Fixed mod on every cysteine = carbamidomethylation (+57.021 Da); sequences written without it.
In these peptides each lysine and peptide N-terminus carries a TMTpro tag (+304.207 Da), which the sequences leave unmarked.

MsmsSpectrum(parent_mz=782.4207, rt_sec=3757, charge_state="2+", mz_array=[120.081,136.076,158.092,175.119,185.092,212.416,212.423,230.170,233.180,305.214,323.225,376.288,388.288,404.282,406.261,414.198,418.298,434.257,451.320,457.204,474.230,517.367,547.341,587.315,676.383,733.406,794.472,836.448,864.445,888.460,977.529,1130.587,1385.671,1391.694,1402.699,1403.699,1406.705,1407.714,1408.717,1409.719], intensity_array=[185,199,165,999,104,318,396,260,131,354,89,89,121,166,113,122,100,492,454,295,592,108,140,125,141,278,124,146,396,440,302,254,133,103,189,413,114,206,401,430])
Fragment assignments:
* 175.119 = y1
* 474.230 = y4
* 434.257 = b1
* 888.460 = y8
* 864.445 = b5
* 305.214 = intact tag
* 977.529 = b6
* 457.204 = y4-NH3
* 733.406 = b4
* 1130.587 = y10
* 158.092 = y1-NH3
* 836.448 = a5
* 676.383 = b3
* 547.341 = b2
* 587.315 = y5
* 406.261 = a1
* 185.092 = internal PS
ID: ELEGMLLPSDR
Confidence: 0.99
Mods: only the fixed ones | Explained intensity: 52% | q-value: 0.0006

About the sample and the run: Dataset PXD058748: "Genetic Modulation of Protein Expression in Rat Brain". The origin of the sample is Rattus norvegicus. Conditions of this sample: material: whole brain. Digested with trypsin. How were the spectra acquired? On Orbitrap Fusion, using HCD.